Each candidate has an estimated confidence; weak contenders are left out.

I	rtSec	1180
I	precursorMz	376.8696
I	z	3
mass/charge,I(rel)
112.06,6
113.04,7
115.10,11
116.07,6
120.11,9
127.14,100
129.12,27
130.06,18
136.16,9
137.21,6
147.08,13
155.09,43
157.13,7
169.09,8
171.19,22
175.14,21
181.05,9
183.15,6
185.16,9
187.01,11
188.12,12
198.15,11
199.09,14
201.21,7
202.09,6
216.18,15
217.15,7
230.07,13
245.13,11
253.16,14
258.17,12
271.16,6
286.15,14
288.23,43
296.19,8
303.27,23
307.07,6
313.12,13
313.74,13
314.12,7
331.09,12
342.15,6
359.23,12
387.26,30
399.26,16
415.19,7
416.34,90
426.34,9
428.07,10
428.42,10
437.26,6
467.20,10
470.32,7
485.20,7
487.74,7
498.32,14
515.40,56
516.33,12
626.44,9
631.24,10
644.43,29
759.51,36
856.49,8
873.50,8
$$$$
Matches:
* GPTNDEVLRK | 0.99
Mods: none
Formula: C47H81N15O17
Calculated mass: 1127.5935 Da
Mass error: -5.8 ppm
Intensity explained: 52%
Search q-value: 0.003
Organism: Prymnesium parvum
Stretches of unproven order: G1-P2
Peak labels: 127.14 = a2, 129.12 = y1-18, 147.08 = y1, 155.09 = b2, 258.17 = y4^2+, 303.27 = y2, 313.74 = y5-18^2+, 399.26 = y3-17, 416.34 = y3, 428.42 = y7-18^2+, 437.26 = y7^2+, 467.20 = b5-18, 485.20 = b5, 487.74 = y8^2+, 515.40 = y4, 516.33 = y4 M+1, 626.44 = y5-18, 644.43 = y5, 759.51 = y6, 856.49 = y7-17, 873.50 = y7

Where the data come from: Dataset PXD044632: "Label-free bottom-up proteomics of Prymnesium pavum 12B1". Organism: Prymnesium parvum. The sample: strain: 12B1; material: lyophilized cell pellet; extract: tryptic peptides (urea/SDS lysate). The proteins had been digested by trypsin. Acquisition details: instrument Orbitrap Fusion, fragmentation HCD. Fragment tolerance: 0.5 m/z.